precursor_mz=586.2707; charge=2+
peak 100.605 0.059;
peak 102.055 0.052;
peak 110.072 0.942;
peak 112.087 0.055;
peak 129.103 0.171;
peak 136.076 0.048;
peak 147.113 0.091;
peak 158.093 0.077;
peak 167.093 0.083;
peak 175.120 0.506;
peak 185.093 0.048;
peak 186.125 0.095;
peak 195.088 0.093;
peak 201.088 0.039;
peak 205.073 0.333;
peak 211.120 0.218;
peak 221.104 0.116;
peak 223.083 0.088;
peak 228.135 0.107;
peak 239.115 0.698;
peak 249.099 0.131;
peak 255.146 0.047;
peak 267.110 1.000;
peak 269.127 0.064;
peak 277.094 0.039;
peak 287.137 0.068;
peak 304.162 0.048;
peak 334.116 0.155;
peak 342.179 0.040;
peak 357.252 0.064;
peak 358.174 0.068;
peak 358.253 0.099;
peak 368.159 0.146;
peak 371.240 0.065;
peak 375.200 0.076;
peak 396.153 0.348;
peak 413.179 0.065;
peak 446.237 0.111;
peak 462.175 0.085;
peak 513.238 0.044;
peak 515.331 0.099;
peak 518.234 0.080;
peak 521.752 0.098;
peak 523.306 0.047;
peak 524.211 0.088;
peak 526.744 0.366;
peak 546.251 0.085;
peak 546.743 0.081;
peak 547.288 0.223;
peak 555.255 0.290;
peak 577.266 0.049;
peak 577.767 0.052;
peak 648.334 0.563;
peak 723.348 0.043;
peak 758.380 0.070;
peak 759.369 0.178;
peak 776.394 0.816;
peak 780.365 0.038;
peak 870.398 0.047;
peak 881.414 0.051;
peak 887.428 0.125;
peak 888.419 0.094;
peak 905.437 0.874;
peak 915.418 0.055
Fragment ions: 175.12 = y_1 +R; 304.16 = y_2 +E; 375.20 = y_3 +A; 446.24 = y_4 +A; 547.29 = y_5 +T; 648.33 = y_6 +T; 776.39 = y_7 +Q; 905.44 = y_8 +E; 521.75 = y_9++ +H; 267.11 = b_2 +[Formyl]-TH; 396.15 = b_3 +E; 524.21 = b_4 +Q; 158.09 = y_1-NH3; 287.14 = y_2-NH3; 358.17 = y_3-NH3; 758.38 = y_7-H2O; 759.37 = y_7-NH3; 887.43 = y_8-H2O; 513.24 = y_9-NH3++; 249.10 = b_2-H2O; 102.06 = a_1; 239.12 = a_2; 368.16 = a_3; 577.27 = precursor-H2O++; 201.09 = AE internal; 110.07 = immonium H; 112.09 = immonium R-NH3; 577.77 = precursor-H2O++ iso1
Proposed sequence: [Formyl]-THEQTTAAER (85%)
Mods: formylation on the N-terminus | Molecular formula: C46H74N16O20 | Calculated mass: 1170.5265 Da | Precursor mass error: +0.3 ppm | Share of listed intensity explained: 67% | Bonds covered: 9 of 9 | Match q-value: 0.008 | Measured neutral mass: 1170.527 Da | Order taken from the database: none

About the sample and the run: Re-analysis of ten public label-free fecal metaproteomics datasets from healthy adults across several countries, aiming to define core and variable gut microbial functions and taxon contributions to metabolic pathways. Results are rank-based or averaged across datasets because preparation and analytical methods differ. The sample: organism: human gut metagenome; material: feces; clinical group: healthy. The peptides come from proteins digested with trypsin. The fragmentation method was HCD, and the measurements were made on orbitrap.